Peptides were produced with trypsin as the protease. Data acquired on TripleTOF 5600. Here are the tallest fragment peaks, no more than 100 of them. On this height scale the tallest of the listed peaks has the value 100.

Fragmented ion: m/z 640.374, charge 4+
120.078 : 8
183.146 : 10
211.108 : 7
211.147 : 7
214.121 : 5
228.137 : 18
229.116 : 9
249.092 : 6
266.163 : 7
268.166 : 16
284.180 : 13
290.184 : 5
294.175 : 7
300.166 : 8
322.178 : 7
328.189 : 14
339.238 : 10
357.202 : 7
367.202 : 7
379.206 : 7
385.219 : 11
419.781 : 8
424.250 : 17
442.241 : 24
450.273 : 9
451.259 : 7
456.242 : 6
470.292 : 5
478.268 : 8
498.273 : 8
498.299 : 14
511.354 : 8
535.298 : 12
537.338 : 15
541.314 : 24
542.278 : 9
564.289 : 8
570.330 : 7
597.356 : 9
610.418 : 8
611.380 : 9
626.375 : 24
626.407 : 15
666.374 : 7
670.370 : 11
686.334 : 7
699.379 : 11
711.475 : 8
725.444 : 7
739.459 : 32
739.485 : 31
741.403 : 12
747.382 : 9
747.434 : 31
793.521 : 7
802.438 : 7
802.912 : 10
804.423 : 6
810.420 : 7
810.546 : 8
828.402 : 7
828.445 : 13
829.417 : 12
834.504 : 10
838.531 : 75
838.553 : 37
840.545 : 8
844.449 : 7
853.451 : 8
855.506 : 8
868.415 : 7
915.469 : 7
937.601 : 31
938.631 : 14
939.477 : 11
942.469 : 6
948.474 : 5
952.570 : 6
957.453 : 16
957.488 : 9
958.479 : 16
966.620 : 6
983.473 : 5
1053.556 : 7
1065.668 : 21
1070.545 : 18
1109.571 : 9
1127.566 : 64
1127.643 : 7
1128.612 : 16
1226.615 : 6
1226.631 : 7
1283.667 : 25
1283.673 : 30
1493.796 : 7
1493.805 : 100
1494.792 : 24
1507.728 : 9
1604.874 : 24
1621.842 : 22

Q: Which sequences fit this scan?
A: KIGLVDLVVQPLGVGLESAEVGTHK
Match probability: 0.99
Other contenders: none found

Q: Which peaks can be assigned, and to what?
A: y(2)-H2O = 266.163, int(PLG) = 268.166, int(LVD) = 328.189, y(3)-H2O = 367.202, y(3) = 385.219, b(8)²⁺ = 419.781, y(4) = 442.241, b(5) = 511.354, int(PLGVGL) = 537.338, y(5) = 541.314, y(11)²⁺ = 564.289, b(6) = 626.375, a(7) = 711.475, b(7) = 739.459, y(7) = 741.403, y(16)-H2O²⁺ = 802.438, y(16)-NH3²⁺ = 802.912, y(8)-H2O = 810.420, a(8) = 810.546, b(8) = 838.531, b(9) = 937.601, y(9) = 957.453, b(10) = 1065.668, y(10) = 1070.545, y(11)-H2O = 1109.571, y(11) = 1127.566, y(12) = 1226.631, y(13) = 1283.667, y(15) = 1493.796, y(16) = 1621.842